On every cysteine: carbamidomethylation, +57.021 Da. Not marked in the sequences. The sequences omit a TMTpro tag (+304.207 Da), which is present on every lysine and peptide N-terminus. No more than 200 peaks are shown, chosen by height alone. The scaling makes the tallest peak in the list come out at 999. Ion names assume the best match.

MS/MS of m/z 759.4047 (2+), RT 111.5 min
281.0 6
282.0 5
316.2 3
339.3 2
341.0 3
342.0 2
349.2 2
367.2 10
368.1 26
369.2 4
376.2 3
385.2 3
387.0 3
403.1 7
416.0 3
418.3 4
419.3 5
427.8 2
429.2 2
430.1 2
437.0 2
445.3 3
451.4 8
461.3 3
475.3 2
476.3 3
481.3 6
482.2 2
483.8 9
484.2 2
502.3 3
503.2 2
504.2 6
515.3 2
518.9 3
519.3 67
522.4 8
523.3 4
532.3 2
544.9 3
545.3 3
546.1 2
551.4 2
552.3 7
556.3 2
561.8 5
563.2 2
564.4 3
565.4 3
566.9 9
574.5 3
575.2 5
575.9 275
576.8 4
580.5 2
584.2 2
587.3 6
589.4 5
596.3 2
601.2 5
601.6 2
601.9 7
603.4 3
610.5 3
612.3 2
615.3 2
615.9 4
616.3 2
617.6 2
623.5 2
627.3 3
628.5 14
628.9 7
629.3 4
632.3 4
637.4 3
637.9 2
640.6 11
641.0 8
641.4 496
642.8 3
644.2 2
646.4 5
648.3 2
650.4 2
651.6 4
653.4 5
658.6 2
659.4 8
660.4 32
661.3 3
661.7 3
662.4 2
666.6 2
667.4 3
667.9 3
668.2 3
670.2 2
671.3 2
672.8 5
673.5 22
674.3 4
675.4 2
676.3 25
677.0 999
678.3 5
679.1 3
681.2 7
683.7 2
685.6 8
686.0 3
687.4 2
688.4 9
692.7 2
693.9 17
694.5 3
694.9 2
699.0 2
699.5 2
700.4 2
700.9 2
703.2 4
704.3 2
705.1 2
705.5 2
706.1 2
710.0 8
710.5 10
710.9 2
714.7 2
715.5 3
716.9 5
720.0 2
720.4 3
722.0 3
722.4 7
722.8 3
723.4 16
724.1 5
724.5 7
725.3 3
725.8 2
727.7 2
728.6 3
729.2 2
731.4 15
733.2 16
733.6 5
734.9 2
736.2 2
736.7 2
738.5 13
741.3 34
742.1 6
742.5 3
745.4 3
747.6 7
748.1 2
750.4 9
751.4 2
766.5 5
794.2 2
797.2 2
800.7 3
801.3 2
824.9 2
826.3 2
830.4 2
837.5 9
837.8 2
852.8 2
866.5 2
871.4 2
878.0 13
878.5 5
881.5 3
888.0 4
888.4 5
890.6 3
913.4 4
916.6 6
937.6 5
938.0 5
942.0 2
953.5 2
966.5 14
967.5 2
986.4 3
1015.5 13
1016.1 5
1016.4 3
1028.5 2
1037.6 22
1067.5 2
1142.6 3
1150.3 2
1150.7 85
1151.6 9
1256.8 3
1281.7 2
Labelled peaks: y3 at 368.1; b8 at 1037.6; b9 at 1150.7; b9(2+) at 575.9; y3 iso1 at 369.2; b9 iso1 at 1151.6
Best candidate: AFGSVAEAIMAF, probability 90%
Chemical formula: C64[13C]7H109N13[15N]2O19S; Theoretical neutral mass: 1516.7920 Da; Error: +1.8 ppm; Explained intensity: 15%; Bonds covered: 2 of 11; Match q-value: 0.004; Protein's organism: Streptomyces formicae; Measured neutral mass: 1516.795 Da; Cleavage: one end was not made by the enzyme

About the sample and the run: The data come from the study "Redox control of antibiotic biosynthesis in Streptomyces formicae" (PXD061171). Sample species: Streptomyces formicae. The digest was prepared with trypsin. For these measurements the instrument was Orbitrap Eclipse and fragmentation was done by CID. MS2 resolution: low (0.5 m/z tolerance).